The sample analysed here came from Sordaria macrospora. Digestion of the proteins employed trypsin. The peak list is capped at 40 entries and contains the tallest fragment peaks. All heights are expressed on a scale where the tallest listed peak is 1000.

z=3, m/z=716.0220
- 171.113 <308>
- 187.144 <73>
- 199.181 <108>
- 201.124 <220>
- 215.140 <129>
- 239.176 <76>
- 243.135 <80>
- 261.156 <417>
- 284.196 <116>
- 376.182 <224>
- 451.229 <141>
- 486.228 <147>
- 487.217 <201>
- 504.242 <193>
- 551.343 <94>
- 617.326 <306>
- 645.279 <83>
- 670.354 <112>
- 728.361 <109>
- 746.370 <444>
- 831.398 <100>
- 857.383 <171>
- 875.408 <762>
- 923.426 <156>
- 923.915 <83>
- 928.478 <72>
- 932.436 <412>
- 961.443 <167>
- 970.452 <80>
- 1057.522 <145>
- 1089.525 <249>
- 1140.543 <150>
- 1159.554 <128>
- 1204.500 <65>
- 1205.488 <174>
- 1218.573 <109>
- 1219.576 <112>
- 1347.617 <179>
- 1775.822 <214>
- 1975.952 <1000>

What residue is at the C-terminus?
K = lysine.

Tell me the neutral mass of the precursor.
The neutral mass is 2145.044 Da, from (m/z − 1.00728) × 3.

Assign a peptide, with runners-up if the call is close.
GIISDANKEETLEELQDNK
ID confidence: 99%
Competing matches: n/a

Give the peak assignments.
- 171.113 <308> b2
- 187.144 <73> int TL-CO
- 199.181 <108> ?
- 201.124 <220> int IS
- 215.140 <129> int TL
- 239.176 <76> ?
- 243.135 <80> int LE
- 261.156 <417> y2
- 284.196 <116> b3
- 376.182 <224> y3
- 451.229 <141> ?
- 486.228 <147> y4-H2O
- 487.217 <201> y4-NH3
- 504.242 <193> y4
- 551.343 <94> ?
- 617.326 <306> y5
- 645.279 <83> ?
- 670.354 <112> ?
- 728.361 <109> y6-H2O
- 746.370 <444> y6
- 831.398 <100> ?
- 857.383 <171> ?
- 875.408 <762> y7
- 923.426 <156> y16-NH3++
- 923.915 <83> ?
- 928.478 <72> b9
- 932.436 <412> ?
- 961.443 <167> ?
- 970.452 <80> ?
- 1057.522 <145> b10
- 1089.525 <249> y9
- 1140.543 <150> b11-H2O
- 1159.554 <128> ?
- 1204.500 <65> ?
- 1205.488 <174> ?
- 1218.573 <109> y10
- 1219.576 <112> y10 isotope
- 1347.617 <179> y11
- 1775.822 <214> y15
- 1975.952 <1000> y17

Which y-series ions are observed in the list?
y2, y3, y4, y5, y6, y7, y9, y10, y11, y15 and y17.